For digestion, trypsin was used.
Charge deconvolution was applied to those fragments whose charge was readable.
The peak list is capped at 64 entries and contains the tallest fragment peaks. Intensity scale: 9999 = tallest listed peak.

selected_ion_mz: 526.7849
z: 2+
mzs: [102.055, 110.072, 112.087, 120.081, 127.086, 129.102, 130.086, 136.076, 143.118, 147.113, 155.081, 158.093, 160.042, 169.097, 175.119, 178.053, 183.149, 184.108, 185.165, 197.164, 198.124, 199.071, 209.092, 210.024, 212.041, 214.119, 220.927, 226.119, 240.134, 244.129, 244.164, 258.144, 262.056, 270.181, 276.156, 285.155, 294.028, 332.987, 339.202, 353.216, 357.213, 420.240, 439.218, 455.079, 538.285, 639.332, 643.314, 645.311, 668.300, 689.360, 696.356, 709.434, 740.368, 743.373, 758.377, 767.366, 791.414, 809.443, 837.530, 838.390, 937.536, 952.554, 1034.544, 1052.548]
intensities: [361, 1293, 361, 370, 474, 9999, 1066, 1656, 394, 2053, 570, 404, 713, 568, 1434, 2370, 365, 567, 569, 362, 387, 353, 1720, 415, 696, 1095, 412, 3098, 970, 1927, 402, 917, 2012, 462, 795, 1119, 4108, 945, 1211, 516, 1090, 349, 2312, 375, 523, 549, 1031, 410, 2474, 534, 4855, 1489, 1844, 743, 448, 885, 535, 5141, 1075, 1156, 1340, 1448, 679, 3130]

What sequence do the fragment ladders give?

Neutral precursor mass: 1051.555 Da, from m/z 526.7849 at charge 2+.

Stepping through the y ions from the C-terminus, beginning from water plus a proton (19.018):
y1 147.113: +128.095 = K
y2 276.156: +129.043 = E
y3 439.218: +163.062 = Y
y4 538.285: +99.067 = V
y5 639.332: +101.047 = T
y6 696.356: +57.024 = G
y7 809.443: +113.087 = L/I
y8 937.536: +128.093 = K
Beyond the last y ion, up to the whole peptide (MH+): 115.03 = D

The b series goes from the N-terminus, and its starting value is a proton (1.007):
b2 244.129: +243.122 = possibly D + K, or R + S (order not shown)
b3 357.213: +113.084 = L/I

The assignment is DKLGTVYEK, and calculation gives its mass as 1051.555 Da. The ladders do not distinguish L from I.

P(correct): 0.99
What each peak is: imm E 102.055 | y1-18 129.102 | y1-17 130.086 | imm Y 136.076 | y1 147.113 | b2-18 226.119 | b2 244.129 | b5^2+ 258.144 | y2 276.156 | b3-18 339.202 | b3 357.213 | y3 439.218 | y4 538.285 | y5 639.332 | y6 696.356 | y7 809.443 | y8 937.536